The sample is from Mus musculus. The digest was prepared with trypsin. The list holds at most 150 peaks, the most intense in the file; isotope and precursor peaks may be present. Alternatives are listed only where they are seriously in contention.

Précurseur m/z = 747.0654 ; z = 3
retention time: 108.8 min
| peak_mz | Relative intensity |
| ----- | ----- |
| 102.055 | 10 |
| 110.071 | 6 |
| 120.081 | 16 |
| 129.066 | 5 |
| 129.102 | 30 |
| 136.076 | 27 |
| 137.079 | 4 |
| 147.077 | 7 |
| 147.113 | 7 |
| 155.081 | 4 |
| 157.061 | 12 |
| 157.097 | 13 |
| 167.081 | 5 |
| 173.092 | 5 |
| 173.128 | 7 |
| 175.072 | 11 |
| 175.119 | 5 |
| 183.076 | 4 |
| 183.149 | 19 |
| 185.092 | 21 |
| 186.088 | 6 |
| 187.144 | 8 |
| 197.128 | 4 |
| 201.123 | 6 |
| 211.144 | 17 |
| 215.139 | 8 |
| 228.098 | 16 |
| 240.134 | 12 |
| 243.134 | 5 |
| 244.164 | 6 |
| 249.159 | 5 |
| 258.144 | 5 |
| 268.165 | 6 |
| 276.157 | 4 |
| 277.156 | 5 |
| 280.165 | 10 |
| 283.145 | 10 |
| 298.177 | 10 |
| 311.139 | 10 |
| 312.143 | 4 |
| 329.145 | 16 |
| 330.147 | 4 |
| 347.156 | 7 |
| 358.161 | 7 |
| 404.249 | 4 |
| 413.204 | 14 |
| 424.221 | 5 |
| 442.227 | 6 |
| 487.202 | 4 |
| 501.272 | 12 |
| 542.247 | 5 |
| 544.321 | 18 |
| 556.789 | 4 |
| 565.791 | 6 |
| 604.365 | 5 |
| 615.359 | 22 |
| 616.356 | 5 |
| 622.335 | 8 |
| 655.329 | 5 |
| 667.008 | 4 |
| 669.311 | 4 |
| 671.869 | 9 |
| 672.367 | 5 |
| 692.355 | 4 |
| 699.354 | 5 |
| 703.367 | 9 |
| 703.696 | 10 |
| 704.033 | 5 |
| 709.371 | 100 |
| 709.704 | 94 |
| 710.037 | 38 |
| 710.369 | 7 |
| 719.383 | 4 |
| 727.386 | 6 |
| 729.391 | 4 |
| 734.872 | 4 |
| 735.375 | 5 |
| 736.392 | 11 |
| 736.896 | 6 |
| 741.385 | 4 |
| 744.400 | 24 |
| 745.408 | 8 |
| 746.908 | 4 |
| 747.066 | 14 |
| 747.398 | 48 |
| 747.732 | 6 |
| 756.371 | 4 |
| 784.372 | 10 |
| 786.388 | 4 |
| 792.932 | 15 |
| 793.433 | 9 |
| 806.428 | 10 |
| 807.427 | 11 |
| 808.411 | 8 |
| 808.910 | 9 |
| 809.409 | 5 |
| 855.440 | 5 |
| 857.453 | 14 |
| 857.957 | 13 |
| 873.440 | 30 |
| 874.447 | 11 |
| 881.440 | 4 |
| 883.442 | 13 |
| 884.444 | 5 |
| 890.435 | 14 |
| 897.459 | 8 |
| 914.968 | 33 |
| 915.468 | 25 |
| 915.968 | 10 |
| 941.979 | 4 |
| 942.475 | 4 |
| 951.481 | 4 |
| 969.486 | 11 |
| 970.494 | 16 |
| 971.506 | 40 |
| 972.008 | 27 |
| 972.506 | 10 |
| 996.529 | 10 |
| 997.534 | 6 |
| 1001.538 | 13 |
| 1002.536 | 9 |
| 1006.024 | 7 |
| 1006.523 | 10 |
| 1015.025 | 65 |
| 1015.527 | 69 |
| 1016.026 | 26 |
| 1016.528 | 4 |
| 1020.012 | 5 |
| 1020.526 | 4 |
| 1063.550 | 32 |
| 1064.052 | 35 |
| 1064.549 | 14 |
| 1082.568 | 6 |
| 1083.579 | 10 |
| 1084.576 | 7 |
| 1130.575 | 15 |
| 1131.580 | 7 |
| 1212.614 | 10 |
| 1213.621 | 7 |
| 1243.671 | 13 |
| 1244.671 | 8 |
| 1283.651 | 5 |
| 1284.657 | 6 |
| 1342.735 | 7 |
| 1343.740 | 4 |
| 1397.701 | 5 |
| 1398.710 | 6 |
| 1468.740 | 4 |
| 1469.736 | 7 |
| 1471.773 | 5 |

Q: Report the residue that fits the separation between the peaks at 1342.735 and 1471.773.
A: Observed difference: 129.038. Matching residue: glutamate (E). Residue mass: 129.043.

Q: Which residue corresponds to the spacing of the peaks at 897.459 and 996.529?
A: The spacing comes out at 99.070. That corresponds to valine (V), residue mass 99.068.

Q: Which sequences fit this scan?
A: IPSLDELEVIEKEEAGSRPK
Est. probability: 0.99

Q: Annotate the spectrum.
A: {"102.055": "imm(E)", "129.066": "int AG", "129.102": "y1-H2O", "147.113": "y1", "157.097": "int PS-CO", "167.081": "int PS-H2O", "173.128": "int SL-CO", "183.149": "a2", "185.092": "int PS", "201.123": "int SL", "211.144": "b2", "215.139": "int EL-CO", "240.134": "int EK-H2O", "243.134": "int EL", "244.164": "y2", "258.144": "int EK", "280.165": "b3-H2O", "298.177": "b3", "358.161": "int LDE", "413.204": "int PSLD", "487.202": "int DELE", "501.272": "y9 2+", "542.247": "int PSLDE", "544.321": "y5", "556.789": "y10-H2O 2+", "565.791": "y10 2+", "615.359": "y6", "622.335": "y11 2+", "655.329": "b6", "671.869": "y12 2+", "672.367": "y12 2+ iso1", "709.371": "y19 3+", "709.704": "y19 3+ iso1", "710.037": "y19 3+ iso2", "710.369": "y19 3+ iso3", "736.392": "y13 2+", "736.896": "y13 2+ iso1", "741.385": "prec-NH3 3+", "744.400": "y7", "745.408": "y7 iso1", "747.066": "prec 3+", "792.932": "y14 2+", "793.433": "y14 2+ iso1", "855.440": "y8-H2O", "857.453": "y15 2+", "857.957": "y15 2+ iso1", "873.440": "y8", "874.447": "y8 iso1", "897.459": "b8", "914.968": "y16 2+", "915.468": "y16 2+ iso1", "915.968": "y16 2+ iso2", "971.506": "y17 2+", "972.008": "y17 2+ iso1", "972.506": "y17 2+ iso2", "996.529": "b9", "997.534": "b9 iso1", "1001.538": "y9", "1002.536": "y9 iso1", "1006.024": "y18-H2O 2+", "1006.523": "y18-NH3 2+", "1015.025": "y18 2+", "1015.527": "y18 2+ iso1", "1016.026": "y18 2+ iso2", "1016.528": "y18 2+ iso3", "1063.550": "y19 2+", "1064.052": "y19 2+ iso1", "1064.549": "y19 2+ iso2", "1130.575": "y10", "1131.580": "y10 iso1", "1243.671": "y11", "1244.671": "y11 iso1", "1342.735": "y12", "1343.740": "y12 iso1", "1471.773": "y13"}
Likely co-fragmented peptide: SSATLYFANAELYSDSLKEK (3+), giving b2 175.072, y2 276.157, b4 347.156, y3 404.249, y5 604.365, y7 806.428, y8 969.486, y9 1082.568